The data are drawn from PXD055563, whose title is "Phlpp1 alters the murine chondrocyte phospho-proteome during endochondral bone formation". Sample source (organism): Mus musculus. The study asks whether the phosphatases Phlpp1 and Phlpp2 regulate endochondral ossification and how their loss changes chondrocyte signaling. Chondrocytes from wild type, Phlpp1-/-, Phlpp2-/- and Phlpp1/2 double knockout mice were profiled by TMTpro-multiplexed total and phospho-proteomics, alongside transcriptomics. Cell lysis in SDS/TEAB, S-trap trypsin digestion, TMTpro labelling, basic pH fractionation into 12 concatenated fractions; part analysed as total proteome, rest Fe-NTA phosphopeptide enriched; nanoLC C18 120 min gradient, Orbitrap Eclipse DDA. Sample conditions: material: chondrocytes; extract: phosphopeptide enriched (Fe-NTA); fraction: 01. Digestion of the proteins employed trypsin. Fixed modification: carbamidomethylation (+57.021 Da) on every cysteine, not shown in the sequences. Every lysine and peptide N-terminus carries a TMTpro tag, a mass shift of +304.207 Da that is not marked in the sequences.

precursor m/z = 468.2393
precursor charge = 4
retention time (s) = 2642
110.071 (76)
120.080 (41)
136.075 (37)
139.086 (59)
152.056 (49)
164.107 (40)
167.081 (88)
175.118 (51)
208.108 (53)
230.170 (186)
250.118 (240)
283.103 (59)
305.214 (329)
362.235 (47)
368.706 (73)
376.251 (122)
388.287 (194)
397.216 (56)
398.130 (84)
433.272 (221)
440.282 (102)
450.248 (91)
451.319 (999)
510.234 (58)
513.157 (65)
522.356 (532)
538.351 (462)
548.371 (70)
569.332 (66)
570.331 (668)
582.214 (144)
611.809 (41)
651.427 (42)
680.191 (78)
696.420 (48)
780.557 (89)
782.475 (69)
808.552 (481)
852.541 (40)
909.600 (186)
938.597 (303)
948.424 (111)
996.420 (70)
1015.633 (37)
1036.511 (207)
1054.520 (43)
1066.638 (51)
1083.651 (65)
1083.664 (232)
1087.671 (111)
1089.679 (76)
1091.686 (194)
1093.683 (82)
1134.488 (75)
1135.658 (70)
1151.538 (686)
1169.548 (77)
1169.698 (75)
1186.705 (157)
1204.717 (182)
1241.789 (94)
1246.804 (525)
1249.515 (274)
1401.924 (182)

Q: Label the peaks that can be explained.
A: y1 +K at 451.319, y2 +A at 522.356, b1 +G at 362.235, b2 +A at 433.272, b3 +H at 570.331, b7 at 948.424, b8^2+ +A at 510.234, b9 +D at 1134.488, b10 +D at 1249.515, b5-H3PO4^2+ at 368.706, b6-H3PO4^2+ at 397.216, b9-H3PO4 at 1036.511, b10-H3PO4 at 1151.538, H immonium at 110.071, intact tag at 305.214

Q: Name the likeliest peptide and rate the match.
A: GAHPS[Phospho]GGADDVAK
Confidence in the match: 99%
Other contenders: nothing close

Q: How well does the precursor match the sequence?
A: A theoretical m/z of 468.2392 puts the error at +0.1 ppm.